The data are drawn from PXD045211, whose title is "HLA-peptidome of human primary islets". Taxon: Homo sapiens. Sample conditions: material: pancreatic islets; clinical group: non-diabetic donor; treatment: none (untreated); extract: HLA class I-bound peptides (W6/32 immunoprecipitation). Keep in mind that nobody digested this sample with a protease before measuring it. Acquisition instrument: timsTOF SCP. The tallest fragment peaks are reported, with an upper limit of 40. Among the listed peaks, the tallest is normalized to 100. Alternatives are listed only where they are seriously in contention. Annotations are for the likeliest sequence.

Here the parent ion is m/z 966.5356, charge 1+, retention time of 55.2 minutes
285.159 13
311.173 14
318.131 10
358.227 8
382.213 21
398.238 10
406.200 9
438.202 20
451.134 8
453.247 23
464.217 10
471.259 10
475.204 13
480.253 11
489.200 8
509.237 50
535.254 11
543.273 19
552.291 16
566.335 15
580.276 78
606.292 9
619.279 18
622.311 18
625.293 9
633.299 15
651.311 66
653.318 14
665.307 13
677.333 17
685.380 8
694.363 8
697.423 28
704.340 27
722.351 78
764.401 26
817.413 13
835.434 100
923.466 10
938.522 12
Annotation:
- 697.423: y8
- 438.202: b5
- 509.237: b6 +A
- 580.276: b7 +A
- 651.311: b8 +A
- 722.351: b9 +A
- 835.434: b10 +L
- 633.299: b8-H2O
- 704.340: b9-H2O
- 817.413: b10-H2O
- 694.363: a9
- 285.159: int AAAA
- 311.173: int PAAA
- 382.213: int PAAAA
- 453.247: int PAAAAA
Candidates:
* GPDPAAAAALL 99%
PTMs: none | Formula: C43H71N11O14 | Calculated monoisotopic mass: 965.5182 Da | Backbone bonds with an ion: 7 of 10 | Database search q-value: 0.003 | Protein: Class E basic helix-loop-helix protein 41 (BHLHE41, Q9C0J9) | Residues: 306-316 | Species: Homo sapiens | Measured neutral mass: 965.528 Da | Residues the ladder does not order: G1-D3, P4-A5